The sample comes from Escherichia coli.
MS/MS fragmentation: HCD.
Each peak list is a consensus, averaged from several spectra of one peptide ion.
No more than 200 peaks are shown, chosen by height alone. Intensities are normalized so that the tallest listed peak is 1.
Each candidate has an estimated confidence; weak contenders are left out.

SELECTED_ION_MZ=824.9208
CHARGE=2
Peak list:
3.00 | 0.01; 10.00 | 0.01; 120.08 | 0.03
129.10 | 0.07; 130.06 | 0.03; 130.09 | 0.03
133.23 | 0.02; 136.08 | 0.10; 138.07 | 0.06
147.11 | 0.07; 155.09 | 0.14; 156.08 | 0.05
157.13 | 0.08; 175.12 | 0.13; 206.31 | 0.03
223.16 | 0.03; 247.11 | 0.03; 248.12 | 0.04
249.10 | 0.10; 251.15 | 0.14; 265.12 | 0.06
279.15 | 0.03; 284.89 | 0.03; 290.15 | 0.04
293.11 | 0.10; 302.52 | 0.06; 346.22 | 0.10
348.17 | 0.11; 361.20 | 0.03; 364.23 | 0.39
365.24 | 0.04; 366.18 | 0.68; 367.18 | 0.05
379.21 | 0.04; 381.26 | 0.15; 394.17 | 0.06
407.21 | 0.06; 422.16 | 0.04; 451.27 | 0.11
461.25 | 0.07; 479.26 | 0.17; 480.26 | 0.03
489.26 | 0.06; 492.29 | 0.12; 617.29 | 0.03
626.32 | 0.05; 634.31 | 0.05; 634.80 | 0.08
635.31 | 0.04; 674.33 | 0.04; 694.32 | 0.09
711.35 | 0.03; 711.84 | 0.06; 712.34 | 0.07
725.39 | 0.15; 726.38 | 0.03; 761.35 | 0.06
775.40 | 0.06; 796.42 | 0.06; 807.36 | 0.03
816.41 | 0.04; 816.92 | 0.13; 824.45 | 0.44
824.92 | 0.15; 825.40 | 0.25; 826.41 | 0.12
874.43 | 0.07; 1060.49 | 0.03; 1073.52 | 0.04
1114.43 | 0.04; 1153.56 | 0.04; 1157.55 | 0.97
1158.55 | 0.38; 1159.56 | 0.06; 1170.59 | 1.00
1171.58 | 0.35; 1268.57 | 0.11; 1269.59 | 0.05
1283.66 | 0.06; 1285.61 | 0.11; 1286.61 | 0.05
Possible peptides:
* LIHQPYGDVHGAWR, probability 0.99
Chemical formula: C76H109N23O19; Calculated mass: 1647.8270 Da; Intensity explained: 37%
What each peak is:
1157.55 → y10
364.23 → b3
1158.55 → y10 M+1
725.39 → y6
824.92 → parent^2
175.12 → y1
492.29 → b4
1268.57 → y11-NH3
1285.61 → y11
136.08 → immonium Y
346.22 → b3-H2O
634.80 → y11-NH3^2
712.34 → y12^2 M+1
711.84 → y12^2
489.26 → y4
1159.56 → y10 M+2
626.32 → y5
1269.59 → y11-NH3 M+1
1286.61 → y11 M+1
634.31 → y11-H2O^2
816.41 → parent-NH3^2
379.21 → int(IHQ)
365.24 → b3 M+1
635.31 → y11-NH3^2 M+1
1060.49 → y9
361.20 → y2